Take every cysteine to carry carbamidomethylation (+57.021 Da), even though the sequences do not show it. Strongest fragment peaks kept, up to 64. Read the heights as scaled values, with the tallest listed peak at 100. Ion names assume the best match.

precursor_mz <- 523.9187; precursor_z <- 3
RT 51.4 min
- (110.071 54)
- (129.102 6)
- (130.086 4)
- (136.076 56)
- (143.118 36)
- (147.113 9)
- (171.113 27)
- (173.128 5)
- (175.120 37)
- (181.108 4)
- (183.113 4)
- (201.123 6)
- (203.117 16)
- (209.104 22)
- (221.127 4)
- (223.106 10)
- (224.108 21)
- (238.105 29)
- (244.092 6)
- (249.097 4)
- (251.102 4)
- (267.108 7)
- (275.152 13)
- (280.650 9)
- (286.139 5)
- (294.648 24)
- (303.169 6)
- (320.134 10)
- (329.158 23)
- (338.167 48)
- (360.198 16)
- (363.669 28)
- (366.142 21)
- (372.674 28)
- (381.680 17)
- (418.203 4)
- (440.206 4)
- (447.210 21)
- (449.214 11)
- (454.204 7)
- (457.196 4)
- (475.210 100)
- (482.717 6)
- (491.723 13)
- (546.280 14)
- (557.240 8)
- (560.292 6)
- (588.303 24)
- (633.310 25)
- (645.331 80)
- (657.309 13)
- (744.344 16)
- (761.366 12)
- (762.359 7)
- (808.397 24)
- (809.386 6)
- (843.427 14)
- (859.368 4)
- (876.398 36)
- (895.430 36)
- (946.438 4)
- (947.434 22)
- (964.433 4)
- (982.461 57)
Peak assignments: {"y1": 175.12, "y3": 418.20, "y5": 588.30, "y6": 645.33, "y7": 808.40, "y8": 895.43, "y9": 982.46, "b2": 209.10, "b4": 475.21, "b4++": 238.11, "b5++": 294.65, "b6++": 338.17, "b7": 762.36, "b7++": 381.68, "b9++": 491.72, "b3-H2O": 320.13, "b4-H2O": 457.20, "b6-H2O": 657.31, "b6-H2O++": 329.16, "b7-H2O": 744.34, "b7-H2O++": 372.67, "b8-H2O++": 454.20, "b9-H2O": 964.43, "b9-H2O++": 482.72, "a2": 181.11, "a4": 447.21, "internal GL-CO": 143.12, "internal GL": 171.11, "internal IS-CO": 173.13, "internal IS-H2O": 183.11, "internal IS": 201.12, "internal SY-CO": 223.11, "internal NE": 244.09, "internal EH-H2O": 249.10, "internal SY": 251.10, "internal EH": 267.11, "H immonium": 110.07, "Y immonium": 136.08}
Top candidate: HAEHISSYGLGNER (confidence 0.99)
Modifications: none | Precursor mass error: +0.7 ppm | Share of listed intensity explained: 73% | Cleavages seen: 9 of 13 | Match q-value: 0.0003 | From protein: glutamine synthetase (LOC112272978, A0A2K1IW72) | Protein positions: 349-362 | Taxon: Physcomitrium patens | Precursor neutral mass: 1568.734 Da | Residues whose order the peaks leave open: H1-A2, E3-H4, L10-G11, N12-E13

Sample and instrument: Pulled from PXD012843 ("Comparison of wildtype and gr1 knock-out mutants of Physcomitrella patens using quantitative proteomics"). Species sampled: Physcomitrium patens. Protease: trypsin. The peptide ions were fragmented by HCD; the mass spectrometer was Q Exactive.